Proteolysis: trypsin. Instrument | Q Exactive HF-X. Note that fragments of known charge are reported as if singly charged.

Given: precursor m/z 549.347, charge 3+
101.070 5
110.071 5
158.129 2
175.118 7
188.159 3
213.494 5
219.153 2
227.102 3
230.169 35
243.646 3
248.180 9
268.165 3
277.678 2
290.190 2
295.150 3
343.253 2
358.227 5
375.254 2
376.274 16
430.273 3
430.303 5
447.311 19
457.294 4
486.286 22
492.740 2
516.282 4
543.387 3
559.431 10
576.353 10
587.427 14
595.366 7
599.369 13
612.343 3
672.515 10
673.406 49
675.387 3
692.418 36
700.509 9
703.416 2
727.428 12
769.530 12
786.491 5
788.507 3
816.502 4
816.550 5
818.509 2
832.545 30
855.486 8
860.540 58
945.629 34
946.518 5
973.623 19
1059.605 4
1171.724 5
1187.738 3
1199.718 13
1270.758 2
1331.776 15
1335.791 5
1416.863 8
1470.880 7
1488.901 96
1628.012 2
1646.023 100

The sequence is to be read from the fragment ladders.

The precursor ion at m/z 549.347 carries charge 3+, so its neutral mass is 1645.019 Da.

Stepping through the y ions from the C-terminus, beginning from water plus a proton (19.018):
y1 376.274: +357.256 = K(+229.16)
y2 447.311: +71.037 = A
y3 576.353: +129.042 = E
y4 673.406: +97.053 = P
y5 786.491: +113.085 = L/I
y6 946.518: +160.027 = C(+57.02)
y7 1059.605: +113.087 = L/I
Last y -> MH+ (whole peptide): 586.42 = K(+229.16) with the terminal +229.16

b series | from N-terminus | start H+ (1.007):
b1 587.427: +586.420 = K(+229.16) with the terminal +229.16
b2 700.509: +113.082 = L/I
b3 860.540: +160.031 = C(+57.02)
b4 973.623: +113.083 = L/I
b6 1199.718: +226.095 = maybe E + P; order not shown
b7 1270.758: +71.040 = A
Gap between the last b ion and the whole peptide (MH+, less water): 357.26 = K(+229.16)

Match: [TMT6plex]-K[TMT6plex]IC[Carbamidomethyl]LPEAK[TMT6plex], calculated mass 1645.021 Da. The ladders do not distinguish L from I.

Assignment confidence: 99%
Ions assigned:
376.274: y1
447.311: y2
576.353: y3
673.406: y4
786.491: y5
946.518: y6
1059.605: y7
587.427: b1
700.509: b2
860.540: b3
973.623: b4
1199.718: b6
1270.758: b7
559.431: a1
672.515: a2
832.545: a3
945.629: a4
1171.724: a6
1646.023: prec
230.169: cleaved tag